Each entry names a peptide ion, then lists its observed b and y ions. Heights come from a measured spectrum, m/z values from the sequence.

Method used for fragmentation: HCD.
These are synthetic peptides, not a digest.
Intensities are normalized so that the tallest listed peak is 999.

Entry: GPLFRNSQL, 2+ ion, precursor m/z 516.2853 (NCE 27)
132.10 202 y1
155.08 759 b2
260.16 82 y2
268.17 351 b3
343.19 14 b6^2
347.19 36 y3
386.71 138 b7^2
415.23 65 b4
439.25 34 y7^2
450.74 516 b8^2
461.24 28 y4
487.77 231 y8^2
571.34 169 b5
617.34 357 y5
685.38 183 b6
764.40 999 y6
772.41 315 b7
877.49 609 y7
900.47 391 b8

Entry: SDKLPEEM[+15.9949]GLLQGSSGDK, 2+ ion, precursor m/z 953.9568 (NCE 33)
147.11 41 y1
331.16 210 b3
406.19 53 y4
444.25 999 b4
493.23 42 y5
550.25 255 y6
678.31 59 y7
732.34 305 y14^2
788.88 108 y15^2
791.39 220 y8
904.47 34 y9
961.49 162 y10
1108.53 119 y11
1237.57 57 y12
1463.67 631 y14

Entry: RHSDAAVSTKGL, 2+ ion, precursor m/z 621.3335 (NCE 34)
132.10 42 y1
189.12 75 y2
294.17 46 b2
317.22 621 y3
319.65 199 b6^2
369.19 189 b7^2
412.70 133 b8^2
418.27 194 y4
496.23 410 b4
505.30 223 y5
527.28 136 b10^2
555.79 532 b11^2
567.26 160 b5
638.30 695 b6
737.37 997 b7
746.44 85 y8
824.40 721 b8
925.45 999 b9
1053.54 111 b10

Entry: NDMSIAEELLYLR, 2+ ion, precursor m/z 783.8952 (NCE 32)
175.12 145 y1
230.08 565 b2
288.20 108 y2
361.12 281 b3
448.15 145 b4
451.27 224 y3
561.23 14 b5
564.35 129 y4
632.27 20 b6
677.43 152 y5
806.48 265 y6
935.52 393 y7
1003.44 11 b9
1006.56 999 y8
1119.64 325 y9
1206.67 551 y10
1337.71 124 y11

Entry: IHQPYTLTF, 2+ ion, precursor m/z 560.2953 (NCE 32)
166.09 999 y1
251.15 517 b2
267.13 994 y2
370.69 118 b6^2
379.21 989 b3
380.22 118 y3
427.23 37 b7^2
477.76 86 b8^2
639.32 115 b5
740.37 302 b6
741.38 118 y6
853.46 374 b7
954.50 79 b8

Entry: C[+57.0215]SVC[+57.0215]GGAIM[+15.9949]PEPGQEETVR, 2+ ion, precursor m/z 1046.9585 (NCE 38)
175.12 183 y1
248.07 173 b2
274.19 58 y2
347.14 166 b3
375.24 123 y3
504.28 142 y4
507.17 29 b4
633.32 63 y5
692.25 27 b7
818.40 25 y7
915.45 999 y8
1044.50 57 y9
1141.55 974 y10
1288.58 101 y11

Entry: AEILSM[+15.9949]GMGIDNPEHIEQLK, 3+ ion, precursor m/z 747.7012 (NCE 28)
147.11 93 y1
201.09 808 b2
260.20 91 y2
314.17 743 b3
384.22 45 y6^2
388.26 64 y3
427.26 93 b4
497.27 95 y8^2
514.29 19 b5
517.30 97 y4
554.29 112 y9^2
611.81 120 y10^2
630.38 72 y5
661.32 17 b6
668.35 22 y11^2
696.86 260 y12^2
718.34 16 b7
762.38 122 y13^2
767.44 116 y6
790.89 454 y14^2
849.38 17 b8
864.41 298 y15^2
896.48 16 y7
907.92 999 y16^2
964.47 537 y17^2
993.54 295 y8
1021.01 155 y18^2
1107.58 152 y9
1222.61 160 y10
1392.71 105 y12